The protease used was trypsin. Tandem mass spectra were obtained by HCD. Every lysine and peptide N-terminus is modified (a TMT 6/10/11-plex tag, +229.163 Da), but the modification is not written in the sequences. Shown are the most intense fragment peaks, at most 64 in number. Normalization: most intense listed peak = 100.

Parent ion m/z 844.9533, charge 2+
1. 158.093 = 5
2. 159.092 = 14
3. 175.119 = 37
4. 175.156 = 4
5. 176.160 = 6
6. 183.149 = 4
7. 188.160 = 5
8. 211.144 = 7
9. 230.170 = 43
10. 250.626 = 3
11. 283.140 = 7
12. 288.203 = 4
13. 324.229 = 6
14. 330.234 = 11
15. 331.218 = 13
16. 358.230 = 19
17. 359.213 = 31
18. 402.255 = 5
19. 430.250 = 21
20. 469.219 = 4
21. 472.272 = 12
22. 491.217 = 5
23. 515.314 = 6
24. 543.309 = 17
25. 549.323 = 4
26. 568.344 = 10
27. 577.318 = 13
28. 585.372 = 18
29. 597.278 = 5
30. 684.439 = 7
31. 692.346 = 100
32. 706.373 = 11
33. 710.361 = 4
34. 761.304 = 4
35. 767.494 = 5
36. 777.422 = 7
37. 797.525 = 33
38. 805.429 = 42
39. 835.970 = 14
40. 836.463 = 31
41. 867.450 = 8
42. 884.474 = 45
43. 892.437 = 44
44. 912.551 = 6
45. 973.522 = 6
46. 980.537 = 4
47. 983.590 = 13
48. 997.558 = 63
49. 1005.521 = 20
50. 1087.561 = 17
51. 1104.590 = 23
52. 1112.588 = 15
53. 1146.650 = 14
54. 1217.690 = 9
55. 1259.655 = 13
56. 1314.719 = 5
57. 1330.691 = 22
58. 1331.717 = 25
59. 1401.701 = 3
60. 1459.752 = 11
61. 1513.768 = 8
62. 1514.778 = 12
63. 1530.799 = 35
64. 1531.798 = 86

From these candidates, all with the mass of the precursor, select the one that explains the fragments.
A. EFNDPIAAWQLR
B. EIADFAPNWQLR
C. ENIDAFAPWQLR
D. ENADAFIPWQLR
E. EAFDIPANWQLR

Select E (EAFDIPANWQLR). Matched fragment ions of the b and y series: 7 for A, 10 for B, 7 for C, 7 for D and 16 for E.

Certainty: confident
Ion assignments: 158.093 y1-NH3, 159.092 W immonium, 175.119 y1, 183.149 int IP-CO, 211.144 int IP, 230.170 intact tag, 283.140 int PAN, 288.203 y2, 331.218 a1, 359.213 b1, 402.255 a2, 430.250 b2, 469.219 int PANW, 549.323 a3, 577.318 b3, 597.278 int PANWQ, 692.346 b4, 710.361 int PANWQL, 805.429 b5, 867.450 y7-NH3, 884.474 y7, 973.522 b7, 980.537 y8-NH3, 997.558 y8, 1087.561 b8, 1112.588 y9, 1259.655 y10, 1330.691 y11, 1401.701 b10, 1514.778 b11
Further peaks fit a co-eluting peptide: QNAYADIVPLLSR (2+, m/z 844.98): 472.272 b2, 543.309 b3, 585.372 y5, 684.439 y6, 706.373 b4, 797.525 y7, 892.437 b6, 912.551 y8, 983.590 y9, 1005.521 b7, 1104.590 b8, 1146.650 y10, 1217.690 y11, 1314.719 b10